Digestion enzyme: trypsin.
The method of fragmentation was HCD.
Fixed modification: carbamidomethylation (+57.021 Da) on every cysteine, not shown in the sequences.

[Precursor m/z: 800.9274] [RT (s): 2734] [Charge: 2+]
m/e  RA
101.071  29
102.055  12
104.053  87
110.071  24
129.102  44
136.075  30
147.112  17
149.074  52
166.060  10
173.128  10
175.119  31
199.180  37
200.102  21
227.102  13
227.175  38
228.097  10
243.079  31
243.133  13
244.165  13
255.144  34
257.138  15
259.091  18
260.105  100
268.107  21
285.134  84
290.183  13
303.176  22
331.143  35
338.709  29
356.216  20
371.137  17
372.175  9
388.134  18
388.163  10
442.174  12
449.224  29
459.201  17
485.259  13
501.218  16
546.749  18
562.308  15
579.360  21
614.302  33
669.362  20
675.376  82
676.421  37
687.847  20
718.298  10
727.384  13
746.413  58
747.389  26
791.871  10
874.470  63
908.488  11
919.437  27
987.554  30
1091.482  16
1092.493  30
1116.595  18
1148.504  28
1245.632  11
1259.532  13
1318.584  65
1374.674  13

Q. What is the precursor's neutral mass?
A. 1599.840 Da, calculated as (m/z − 1.00728) × 2.

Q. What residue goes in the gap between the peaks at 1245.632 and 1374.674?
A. The gap equals 129.042 and corresponds to glutamate (E), which has a residue mass of 129.043.

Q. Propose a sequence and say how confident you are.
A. LLEEEIQAPTSSKR
Reliability: confident, 99%

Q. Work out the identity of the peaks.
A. 101.071 imm Q, 102.055 imm E, 175.119 y1+, 199.180 a2+, 227.175 b2+, 356.216 b3+, 372.175 internal-LEE, 388.134 internal-EEE, 485.259 b4+, 501.218 internal-LEEE, 614.302 b5+, 675.376 y6+, 687.847 y12++, 727.384 b6+, 746.413 y7+, 874.470 y8+, 987.554 y9+, 1116.595 y10+, 1245.632 y11+, 1374.674 y12+